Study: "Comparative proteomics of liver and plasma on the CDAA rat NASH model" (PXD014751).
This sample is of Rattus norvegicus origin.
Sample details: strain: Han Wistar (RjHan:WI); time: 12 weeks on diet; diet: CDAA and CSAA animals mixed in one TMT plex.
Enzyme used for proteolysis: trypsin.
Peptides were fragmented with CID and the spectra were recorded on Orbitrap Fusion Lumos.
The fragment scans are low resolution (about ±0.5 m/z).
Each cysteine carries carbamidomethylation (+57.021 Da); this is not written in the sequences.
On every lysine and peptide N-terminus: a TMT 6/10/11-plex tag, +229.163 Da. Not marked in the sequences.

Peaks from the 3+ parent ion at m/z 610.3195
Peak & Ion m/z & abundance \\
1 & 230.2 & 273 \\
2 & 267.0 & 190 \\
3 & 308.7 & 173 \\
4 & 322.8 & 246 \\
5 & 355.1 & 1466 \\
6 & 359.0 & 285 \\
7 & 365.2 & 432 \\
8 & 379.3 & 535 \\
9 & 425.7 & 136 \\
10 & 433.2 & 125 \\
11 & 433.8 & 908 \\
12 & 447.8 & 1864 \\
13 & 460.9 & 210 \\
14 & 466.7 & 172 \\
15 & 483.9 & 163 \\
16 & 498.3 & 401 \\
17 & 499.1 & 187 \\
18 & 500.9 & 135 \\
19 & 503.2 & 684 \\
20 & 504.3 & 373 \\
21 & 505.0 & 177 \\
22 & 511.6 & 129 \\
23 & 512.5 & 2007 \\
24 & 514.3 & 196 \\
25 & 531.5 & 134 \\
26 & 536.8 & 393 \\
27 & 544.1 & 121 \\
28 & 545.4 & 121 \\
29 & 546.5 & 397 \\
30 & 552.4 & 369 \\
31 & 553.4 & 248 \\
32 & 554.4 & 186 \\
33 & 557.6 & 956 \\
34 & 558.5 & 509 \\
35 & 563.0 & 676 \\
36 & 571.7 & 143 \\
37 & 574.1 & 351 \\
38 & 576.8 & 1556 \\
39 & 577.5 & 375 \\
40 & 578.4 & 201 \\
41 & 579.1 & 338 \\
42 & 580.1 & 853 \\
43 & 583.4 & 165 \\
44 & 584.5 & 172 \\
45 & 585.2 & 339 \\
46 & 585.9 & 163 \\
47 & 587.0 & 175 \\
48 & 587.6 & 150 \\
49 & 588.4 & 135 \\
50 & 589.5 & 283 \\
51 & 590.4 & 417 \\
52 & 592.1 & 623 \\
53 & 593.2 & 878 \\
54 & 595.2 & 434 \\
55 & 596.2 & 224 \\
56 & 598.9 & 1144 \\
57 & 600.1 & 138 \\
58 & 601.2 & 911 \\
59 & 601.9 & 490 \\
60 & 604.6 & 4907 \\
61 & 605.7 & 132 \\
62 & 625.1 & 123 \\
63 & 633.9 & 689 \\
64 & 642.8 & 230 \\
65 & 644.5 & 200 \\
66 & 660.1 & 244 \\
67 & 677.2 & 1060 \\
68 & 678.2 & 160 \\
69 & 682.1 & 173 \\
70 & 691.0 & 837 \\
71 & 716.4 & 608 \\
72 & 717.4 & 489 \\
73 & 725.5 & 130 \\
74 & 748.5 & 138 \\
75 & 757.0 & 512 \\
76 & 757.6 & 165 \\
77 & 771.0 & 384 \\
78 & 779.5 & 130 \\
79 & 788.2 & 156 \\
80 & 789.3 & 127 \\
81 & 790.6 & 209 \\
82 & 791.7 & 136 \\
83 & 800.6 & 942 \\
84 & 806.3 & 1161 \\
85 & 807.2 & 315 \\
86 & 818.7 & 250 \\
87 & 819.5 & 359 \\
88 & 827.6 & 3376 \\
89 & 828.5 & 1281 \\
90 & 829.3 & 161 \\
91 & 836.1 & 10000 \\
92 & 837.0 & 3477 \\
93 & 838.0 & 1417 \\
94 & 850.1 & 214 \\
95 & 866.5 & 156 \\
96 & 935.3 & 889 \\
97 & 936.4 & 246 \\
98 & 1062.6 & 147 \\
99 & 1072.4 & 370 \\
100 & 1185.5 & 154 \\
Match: GKLHEENNCNR, probability 99%
Calculated mass: 1827.9416 Da; Precursor mass error: -2.7 ppm; Species: Rattus norvegicus; Precursor neutral mass: 1827.937 Da; Order not shown by the fragments: G1-K2
Ions assigned: 322.8 b2++, 447.8 b4++, 512.5 b5++, 536.8 y8++, 576.8 b6++, 593.2 y9++, 604.6 p-H2O+++, 633.9 b7++, 677.2 y5+, 678.2 y5+ 13C, 691.0 b8++, 771.0 b9++, 806.3 y6+, 807.2 y6+ 13C, 827.6 b10++, 935.3 y7+, 936.4 y7+ 13C, 1072.4 y8+